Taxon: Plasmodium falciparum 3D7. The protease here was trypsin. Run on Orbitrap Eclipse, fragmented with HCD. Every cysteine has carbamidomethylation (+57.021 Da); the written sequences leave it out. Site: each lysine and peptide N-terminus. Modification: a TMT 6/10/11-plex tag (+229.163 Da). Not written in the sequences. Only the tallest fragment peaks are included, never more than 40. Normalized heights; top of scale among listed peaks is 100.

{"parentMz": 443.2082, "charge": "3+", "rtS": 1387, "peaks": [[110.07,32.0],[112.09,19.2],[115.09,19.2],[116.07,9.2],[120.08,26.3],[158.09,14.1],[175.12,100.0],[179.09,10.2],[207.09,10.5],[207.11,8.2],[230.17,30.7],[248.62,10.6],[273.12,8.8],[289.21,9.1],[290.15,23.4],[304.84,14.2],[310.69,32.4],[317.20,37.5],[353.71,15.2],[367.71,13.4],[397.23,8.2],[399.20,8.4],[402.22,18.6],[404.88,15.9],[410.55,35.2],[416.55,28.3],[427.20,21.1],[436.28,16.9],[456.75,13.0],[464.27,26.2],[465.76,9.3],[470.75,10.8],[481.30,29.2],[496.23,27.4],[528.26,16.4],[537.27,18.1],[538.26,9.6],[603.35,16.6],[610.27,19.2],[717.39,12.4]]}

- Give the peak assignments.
  - imm. H, 110.07
- imm. R-NH3, 112.09
- imm. F, 120.08
- y1-NH3, 158.09
- y1, 175.12
- cleaved tag, 230.17
- y4-H3PO4^2, 248.62
- y2-NH3, 273.12
- a1, 289.21
- y2, 290.15
- b3^2, 310.69
- b1, 317.20
- b4^2, 367.71
- b5-H3PO4^2, 402.22
- precursor-H3PO4^3, 410.55
- y3, 427.20
- a2, 436.28
- b2, 464.27
- b6-H3PO4^2, 470.75
- y4-H3PO4, 496.23
- b7-H3PO4^2, 528.26
- b3-NH3, 603.35
- y5-H3PO4, 610.27
- b4-NH3, 717.39

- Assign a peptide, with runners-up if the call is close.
  SFRNS(+79.97)HDR (99%)

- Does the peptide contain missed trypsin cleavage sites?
  1, namely after R3.

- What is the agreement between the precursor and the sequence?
  Calculation gives m/z 443.2084, hence an error of -0.4 ppm.

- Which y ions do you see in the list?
  y1, y2 and y3.